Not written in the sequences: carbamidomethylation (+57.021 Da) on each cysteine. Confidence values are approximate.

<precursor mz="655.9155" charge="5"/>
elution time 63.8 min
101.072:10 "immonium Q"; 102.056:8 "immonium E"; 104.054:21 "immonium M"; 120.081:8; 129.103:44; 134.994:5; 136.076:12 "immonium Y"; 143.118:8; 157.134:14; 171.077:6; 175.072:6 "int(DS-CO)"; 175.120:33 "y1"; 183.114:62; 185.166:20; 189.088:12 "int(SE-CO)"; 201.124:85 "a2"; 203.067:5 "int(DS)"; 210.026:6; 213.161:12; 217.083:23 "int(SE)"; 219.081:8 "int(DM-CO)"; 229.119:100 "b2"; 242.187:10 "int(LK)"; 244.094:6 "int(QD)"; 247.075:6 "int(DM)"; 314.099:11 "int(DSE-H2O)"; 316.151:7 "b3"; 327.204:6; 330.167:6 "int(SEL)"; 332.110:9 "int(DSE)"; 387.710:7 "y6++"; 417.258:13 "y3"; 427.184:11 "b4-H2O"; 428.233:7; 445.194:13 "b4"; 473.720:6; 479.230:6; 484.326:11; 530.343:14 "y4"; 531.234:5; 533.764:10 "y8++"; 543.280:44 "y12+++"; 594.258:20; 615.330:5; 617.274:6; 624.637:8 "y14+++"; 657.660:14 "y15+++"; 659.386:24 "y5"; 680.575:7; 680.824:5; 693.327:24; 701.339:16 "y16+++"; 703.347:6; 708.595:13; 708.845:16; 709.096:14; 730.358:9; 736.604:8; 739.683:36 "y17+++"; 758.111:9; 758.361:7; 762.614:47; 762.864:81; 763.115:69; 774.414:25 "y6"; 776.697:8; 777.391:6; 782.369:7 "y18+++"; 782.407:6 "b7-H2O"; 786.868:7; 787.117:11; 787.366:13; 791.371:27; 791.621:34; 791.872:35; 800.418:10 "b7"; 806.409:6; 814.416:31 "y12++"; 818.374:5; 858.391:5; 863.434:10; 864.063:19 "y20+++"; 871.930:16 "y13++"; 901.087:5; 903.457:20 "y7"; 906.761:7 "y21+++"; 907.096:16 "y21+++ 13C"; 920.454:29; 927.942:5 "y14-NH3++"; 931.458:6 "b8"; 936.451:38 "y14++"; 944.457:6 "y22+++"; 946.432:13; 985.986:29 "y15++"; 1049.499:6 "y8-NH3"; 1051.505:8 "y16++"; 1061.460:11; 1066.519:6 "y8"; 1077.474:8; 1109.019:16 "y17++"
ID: LDSELKNMQDMVEDYRNKYEDEINKR
How sure: 0.99
Elemental formula: C137H219N39O50S2
Theoretical neutral mass: 3274.5234 Da
Precursor error: +5.4 ppm
Matched intensity: 52%
Organism: Homo sapiens
Precursor neutral mass: 3274.541 Da
Stretches of unproven order: L1-D2, Y15-K18, N24-K25

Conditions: Sample origin: Homo sapiens. Sample details: strain: U2OS; material: cells; method: Q Exactive HF; fraction: F2. The proteins had been digested by trypsin. Fragmentation = HCD.